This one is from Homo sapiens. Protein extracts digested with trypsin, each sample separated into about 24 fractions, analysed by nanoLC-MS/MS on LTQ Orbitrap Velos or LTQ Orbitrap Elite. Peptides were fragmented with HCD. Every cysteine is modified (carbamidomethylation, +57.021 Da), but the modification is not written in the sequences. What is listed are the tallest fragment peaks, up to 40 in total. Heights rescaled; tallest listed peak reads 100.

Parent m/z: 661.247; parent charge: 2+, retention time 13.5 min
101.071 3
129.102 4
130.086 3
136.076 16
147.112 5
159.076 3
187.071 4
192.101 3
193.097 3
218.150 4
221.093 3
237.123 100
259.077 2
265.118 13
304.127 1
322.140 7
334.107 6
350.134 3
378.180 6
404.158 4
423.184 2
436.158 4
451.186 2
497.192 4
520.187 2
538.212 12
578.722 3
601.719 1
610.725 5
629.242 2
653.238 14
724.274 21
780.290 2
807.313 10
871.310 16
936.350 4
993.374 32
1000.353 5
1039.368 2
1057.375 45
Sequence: TYGEM[Oxidation]ADCCAK [very strong]
Backbone bonds with an ion: 10 of 10
Taxon: Homo sapiens
Precursor neutral mass: 1320.479 Da
Order not fixed by the main ion series: none
Peak identities:
101.071 3 none
129.102 4 y1-H2O
130.086 3 y1-NH3
136.076 16 imm. Y
147.112 5 y1
159.076 3 int. GE-CO
187.071 4 int. GE
192.101 3 none
193.097 3 int. YG-CO
218.150 4 y2
221.093 3 int. YG
237.123 100 a2
259.077 2 none
265.118 13 b2
304.127 1 b3-H2O
322.140 7 b3
334.107 6 int. GEM[Oxidation]
350.134 3 int. YGE
378.180 6 y3
404.158 4 y7-CH4SO(2+)
423.184 2 a4
436.158 4 y7(2+)
451.186 2 b4
497.192 4 none
520.187 2 y9-H2O(2+)
538.212 12 y4
578.722 3 y10-CH4SO(2+)
601.719 1 y10-H2O(2+)
610.725 5 y10(2+)
629.242 2 none
653.238 14 y5
724.274 21 y6
780.290 2 none
807.313 10 y7-CH4SO
871.310 16 y7
936.350 4 y8-CH4SO
993.374 32 y9-CH4SO
1000.353 5 y8
1039.368 2 y9-H2O
1057.375 45 y9